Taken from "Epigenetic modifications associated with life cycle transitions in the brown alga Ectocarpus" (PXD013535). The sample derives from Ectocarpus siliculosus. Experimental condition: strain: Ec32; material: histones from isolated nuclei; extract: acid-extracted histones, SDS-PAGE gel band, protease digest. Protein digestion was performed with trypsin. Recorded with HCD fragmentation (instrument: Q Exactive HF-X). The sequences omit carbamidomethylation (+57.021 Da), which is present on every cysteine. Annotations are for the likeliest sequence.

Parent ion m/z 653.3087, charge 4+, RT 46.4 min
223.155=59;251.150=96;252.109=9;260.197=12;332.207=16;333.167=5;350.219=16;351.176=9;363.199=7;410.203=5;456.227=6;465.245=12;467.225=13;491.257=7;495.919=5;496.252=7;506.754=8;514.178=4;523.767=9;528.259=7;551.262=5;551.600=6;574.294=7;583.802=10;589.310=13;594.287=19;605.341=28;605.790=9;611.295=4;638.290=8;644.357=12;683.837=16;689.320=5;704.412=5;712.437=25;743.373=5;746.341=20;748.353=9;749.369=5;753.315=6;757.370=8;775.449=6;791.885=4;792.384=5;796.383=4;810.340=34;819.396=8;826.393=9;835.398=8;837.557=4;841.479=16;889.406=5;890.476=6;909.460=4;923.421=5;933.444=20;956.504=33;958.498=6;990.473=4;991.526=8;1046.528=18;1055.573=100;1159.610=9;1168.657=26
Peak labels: 363.20 -> y3; 491.26 -> y4; 638.29 -> y5; 753.32 -> y6; 810.34 -> y7; 923.42 -> y8; 252.11 -> b2; 351.18 -> b3; 611.30 -> b5; 748.35 -> b6; 958.50 -> b8; 605.79 -> b10 2+; 683.84 -> b12 2+; 456.23 -> b12 3+; 757.37 -> b13 2+; 574.29 -> y5-CH4SO; 689.32 -> y6-CH4SO; 746.34 -> y7-CH4SO; 333.17 -> b3-H2O; 791.89 -> b14-H2O 2+; 835.40 -> b15-H2O 2+; 792.38 -> b14-H2O 2+ isotope
First choice: HNVPYHPLHDVGFSSLGDM[Oxidation]QSTR - secure, 99%
Modified residues: oxidation on M19
Theoretical neutral mass: 2609.2081 Da
Error: -0.9 ppm
Matched intensity: 22%
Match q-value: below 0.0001
Source protein: Phosphoadenylyl-sulfate reductase (Thioredoxin) (Esi_0274_0029, D7FUM6)
Neutral mass: 2609.206 Da
Order not fixed by the main ion series: H1-N2, P4-Y5, P7-L8, H9-D10, V11-G12, S21-R23
Probable second peptide in the scan: HLVDEPQNLIK, charge 2, m/z 653.36; its peaks: 251.15 -> b2; 260.20 -> y2; 350.22 -> b3; 465.25 -> b4; 594.29 -> b5; 712.44 -> y6; 819.40 -> b7; 841.48 -> y7; 933.44 -> b8; 956.50 -> y8; 1046.53 -> b9; 1055.57 -> y9; 1159.61 -> b10; 1168.66 -> y10